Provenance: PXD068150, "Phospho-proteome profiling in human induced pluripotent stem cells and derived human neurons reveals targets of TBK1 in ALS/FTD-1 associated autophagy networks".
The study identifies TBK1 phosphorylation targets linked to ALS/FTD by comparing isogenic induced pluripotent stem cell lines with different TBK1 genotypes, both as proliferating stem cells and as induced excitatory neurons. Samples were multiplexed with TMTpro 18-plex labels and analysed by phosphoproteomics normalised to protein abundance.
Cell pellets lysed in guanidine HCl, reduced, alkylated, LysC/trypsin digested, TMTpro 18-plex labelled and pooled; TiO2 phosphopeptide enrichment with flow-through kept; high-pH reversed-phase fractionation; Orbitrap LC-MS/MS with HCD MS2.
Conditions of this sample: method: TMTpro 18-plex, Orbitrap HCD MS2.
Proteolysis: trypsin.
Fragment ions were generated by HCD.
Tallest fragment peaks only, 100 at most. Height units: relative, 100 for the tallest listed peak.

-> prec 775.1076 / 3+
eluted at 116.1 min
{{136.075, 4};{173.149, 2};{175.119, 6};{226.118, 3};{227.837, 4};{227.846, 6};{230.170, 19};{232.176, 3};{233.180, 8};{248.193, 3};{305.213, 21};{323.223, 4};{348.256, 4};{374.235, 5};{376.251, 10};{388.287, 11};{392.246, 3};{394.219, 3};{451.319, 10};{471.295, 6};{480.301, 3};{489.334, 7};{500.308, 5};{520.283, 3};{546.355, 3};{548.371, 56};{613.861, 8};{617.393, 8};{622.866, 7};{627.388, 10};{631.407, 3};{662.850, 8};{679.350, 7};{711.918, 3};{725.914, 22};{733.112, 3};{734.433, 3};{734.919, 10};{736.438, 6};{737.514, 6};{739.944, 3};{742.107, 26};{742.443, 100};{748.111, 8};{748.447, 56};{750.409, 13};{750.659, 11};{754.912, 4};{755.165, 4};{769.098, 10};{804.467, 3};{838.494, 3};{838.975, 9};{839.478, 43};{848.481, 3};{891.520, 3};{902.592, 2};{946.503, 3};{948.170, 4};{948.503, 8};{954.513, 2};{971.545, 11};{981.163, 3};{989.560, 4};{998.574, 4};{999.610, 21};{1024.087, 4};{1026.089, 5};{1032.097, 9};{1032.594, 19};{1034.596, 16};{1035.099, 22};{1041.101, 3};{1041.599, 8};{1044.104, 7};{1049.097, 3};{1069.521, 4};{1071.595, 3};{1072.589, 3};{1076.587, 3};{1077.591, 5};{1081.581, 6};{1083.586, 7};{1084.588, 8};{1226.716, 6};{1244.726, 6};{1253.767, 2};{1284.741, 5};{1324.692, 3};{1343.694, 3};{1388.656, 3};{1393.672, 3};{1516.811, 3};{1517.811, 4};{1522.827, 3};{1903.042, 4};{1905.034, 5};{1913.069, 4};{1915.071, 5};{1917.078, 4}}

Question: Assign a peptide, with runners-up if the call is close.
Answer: (+304.21)-K(+304.21)FDGVEGPRT(+79.97)PK(+304.21) 0.95

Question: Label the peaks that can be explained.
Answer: y1 (451.32); y2 (548.37); y6 2+ (520.28); y9 (1324.69); y9 2+ (662.85); b1 (737.51); b3 (999.61); b3 2+ (500.31); b6 (1284.74); y3-H3PO4 (631.41); y6-H3PO4 2+ (471.30); y9-H3PO4 (1226.72); y9-H3PO4 2+ (613.86); b10-H3PO4 2+ (839.48); prec-H3PO4 3+ (742.44); prec-H2O 3+ (769.10); tag ion (305.21)